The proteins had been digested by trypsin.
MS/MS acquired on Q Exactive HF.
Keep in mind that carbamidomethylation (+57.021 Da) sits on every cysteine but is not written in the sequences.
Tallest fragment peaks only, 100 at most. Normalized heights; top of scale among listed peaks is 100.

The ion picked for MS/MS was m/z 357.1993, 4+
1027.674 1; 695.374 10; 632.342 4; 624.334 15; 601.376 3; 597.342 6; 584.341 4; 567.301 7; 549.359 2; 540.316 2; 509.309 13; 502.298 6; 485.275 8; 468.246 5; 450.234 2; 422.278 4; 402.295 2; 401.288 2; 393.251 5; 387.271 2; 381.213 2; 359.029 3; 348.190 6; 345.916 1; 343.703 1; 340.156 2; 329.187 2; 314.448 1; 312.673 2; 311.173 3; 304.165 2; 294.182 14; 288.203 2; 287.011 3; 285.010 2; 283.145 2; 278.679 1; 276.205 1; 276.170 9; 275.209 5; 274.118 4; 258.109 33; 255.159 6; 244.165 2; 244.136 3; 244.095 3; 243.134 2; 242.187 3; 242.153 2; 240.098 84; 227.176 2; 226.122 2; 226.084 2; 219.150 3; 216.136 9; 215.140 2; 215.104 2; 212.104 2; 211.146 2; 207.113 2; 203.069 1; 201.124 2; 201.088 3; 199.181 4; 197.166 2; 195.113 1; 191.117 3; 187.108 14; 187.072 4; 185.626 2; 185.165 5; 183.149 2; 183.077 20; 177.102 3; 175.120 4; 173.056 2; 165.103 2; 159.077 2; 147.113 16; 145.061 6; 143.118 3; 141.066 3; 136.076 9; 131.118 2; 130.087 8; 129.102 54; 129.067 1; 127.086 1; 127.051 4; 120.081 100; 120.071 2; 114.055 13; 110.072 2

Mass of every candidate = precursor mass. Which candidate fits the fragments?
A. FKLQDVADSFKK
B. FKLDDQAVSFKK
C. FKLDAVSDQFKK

A, namely FKLQDVADSFKK.

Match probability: 0.99
Peak labels:
| m/z | ion |
|---|---|
| 147.11 | y1+ |
| 275.21 | y2+ |
| 422.28 | y3+ |
| 509.31 | y4+ |
| 255.16 | y4++ |
| 624.33 | y5+ |
| 312.67 | y5++ |
| 695.37 | y6+ |
| 348.19 | y6++ |
| 276.17 | b2+ |
| 632.34 | b5+ |
| 129.10 | y1-H2O+ |
| 130.09 | y1-NH3+ |
| 567.30 | y10-NH3++ |
| 450.23 | b8-H2O++ |
| 485.28 | internal KLQD |
| 120.08 | imm F |